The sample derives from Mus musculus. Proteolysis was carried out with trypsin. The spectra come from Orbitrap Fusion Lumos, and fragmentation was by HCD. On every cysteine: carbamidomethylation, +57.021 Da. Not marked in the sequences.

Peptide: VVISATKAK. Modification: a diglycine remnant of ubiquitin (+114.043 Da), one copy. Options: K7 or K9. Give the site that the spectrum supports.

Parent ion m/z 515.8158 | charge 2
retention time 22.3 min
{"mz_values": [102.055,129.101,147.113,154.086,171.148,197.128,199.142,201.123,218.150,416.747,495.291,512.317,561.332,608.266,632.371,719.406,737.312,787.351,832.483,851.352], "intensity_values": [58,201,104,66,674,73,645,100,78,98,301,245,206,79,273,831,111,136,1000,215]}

Looking at y1 at 147.113 and y2 at 218.150, the match is with K7, not with K9. The site turns out to be K7: VVISATK(gg)AK.

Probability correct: 0.99
Assigned peaks: 832.48 y7 | 719.41 y6 | 171.15 a2 | 199.14 b2 | 632.37 y5 | 561.33 y4 | 129.10 y1-H2O | 147.11 y1 | 201.12 y2-NH3 | 416.75 y7^2+ | 218.15 y2